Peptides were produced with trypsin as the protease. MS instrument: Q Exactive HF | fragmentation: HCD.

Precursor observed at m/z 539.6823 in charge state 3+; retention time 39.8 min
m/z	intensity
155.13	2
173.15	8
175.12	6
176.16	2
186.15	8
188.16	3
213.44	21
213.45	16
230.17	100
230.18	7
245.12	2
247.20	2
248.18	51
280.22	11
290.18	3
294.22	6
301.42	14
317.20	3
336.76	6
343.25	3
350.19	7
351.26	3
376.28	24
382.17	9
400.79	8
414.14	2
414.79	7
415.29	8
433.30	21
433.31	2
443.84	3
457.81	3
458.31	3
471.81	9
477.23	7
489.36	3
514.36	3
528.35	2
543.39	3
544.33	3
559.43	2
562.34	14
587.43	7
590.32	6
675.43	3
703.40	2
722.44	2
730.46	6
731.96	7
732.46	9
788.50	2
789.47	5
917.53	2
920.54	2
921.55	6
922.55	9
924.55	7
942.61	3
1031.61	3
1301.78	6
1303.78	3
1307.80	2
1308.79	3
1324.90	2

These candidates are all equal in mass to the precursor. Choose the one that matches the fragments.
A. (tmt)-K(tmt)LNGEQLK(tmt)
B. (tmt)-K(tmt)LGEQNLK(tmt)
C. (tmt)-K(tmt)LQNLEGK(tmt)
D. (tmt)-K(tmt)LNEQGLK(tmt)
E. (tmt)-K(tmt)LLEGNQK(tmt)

C, i.e. (tmt)-K(tmt)LQNLEGK(tmt). b and y ions matched: 5 for A, 5 for B, 12 for C, 5 for D and 4 for E.

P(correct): 99%
Fragment ions:
| m/z | ion |
|---|---|
| 230.17 | whole tag |
| 294.22 | b1^2+ |
| 376.28 | y1 |
| 414.79 | b3^2+ |
| 433.30 | y2 |
| 471.81 | b4^2+ |
| 528.35 | b5^2+ |
| 544.33 | y3-H2O |
| 559.43 | a1 |
| 562.34 | y3 |
| 587.43 | b1 |
| 675.43 | y4 |
| 789.47 | y5 |
| 917.53 | y6 |
| 942.61 | b4 |